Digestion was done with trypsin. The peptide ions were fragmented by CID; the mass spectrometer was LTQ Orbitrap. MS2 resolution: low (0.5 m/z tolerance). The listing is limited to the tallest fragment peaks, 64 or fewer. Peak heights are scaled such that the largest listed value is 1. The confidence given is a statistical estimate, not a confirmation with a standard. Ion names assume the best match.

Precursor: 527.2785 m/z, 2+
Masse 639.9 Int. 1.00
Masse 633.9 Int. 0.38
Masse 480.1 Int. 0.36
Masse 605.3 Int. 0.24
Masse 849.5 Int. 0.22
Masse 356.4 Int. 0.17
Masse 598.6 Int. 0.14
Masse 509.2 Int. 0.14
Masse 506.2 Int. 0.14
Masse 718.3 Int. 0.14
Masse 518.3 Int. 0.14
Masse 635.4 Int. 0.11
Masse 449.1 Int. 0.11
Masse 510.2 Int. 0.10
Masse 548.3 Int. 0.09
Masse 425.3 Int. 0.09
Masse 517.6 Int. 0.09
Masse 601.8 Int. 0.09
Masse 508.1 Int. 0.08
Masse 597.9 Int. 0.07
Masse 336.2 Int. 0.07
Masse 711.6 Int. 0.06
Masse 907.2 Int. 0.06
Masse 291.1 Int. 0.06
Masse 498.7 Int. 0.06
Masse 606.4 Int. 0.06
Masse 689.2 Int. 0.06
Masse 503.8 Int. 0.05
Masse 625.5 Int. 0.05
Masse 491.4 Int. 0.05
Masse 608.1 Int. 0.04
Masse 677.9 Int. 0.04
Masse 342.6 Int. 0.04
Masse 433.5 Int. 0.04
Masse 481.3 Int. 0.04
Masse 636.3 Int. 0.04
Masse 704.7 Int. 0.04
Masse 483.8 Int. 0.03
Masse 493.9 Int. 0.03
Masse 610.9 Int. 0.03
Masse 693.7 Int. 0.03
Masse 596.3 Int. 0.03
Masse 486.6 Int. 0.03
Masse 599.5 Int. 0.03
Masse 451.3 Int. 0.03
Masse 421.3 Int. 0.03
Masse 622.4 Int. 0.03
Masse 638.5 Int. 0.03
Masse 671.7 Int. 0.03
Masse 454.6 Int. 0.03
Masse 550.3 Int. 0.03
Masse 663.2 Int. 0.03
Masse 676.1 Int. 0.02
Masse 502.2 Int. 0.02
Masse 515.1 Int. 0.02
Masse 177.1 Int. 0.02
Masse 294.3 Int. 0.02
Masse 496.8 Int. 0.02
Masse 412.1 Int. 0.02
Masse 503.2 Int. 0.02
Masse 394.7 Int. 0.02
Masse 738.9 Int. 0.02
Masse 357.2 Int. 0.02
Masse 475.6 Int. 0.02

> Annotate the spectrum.
506.2 (y4), 605.3 (y5), 718.3 (y6), 849.5 (y7), 425.3 (y7^2), 336.2 (b3), 449.1 (b4), 548.3 (b5), 663.2 (b6), 177.1 (a2), 518.3 (parent-H2O^2), 606.4 (y5 13C)

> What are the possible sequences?
GFMLVDIMK
P(correct): 0.99

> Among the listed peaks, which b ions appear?
b3, b4, b5 and b6.

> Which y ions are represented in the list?
y4, y5, y6 and y7.

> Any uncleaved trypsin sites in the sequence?
None were missed.

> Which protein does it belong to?
Peroxidase (KIW84_054222, A0A9D4WSJ5, Pisum sativum), residues 100 to 108.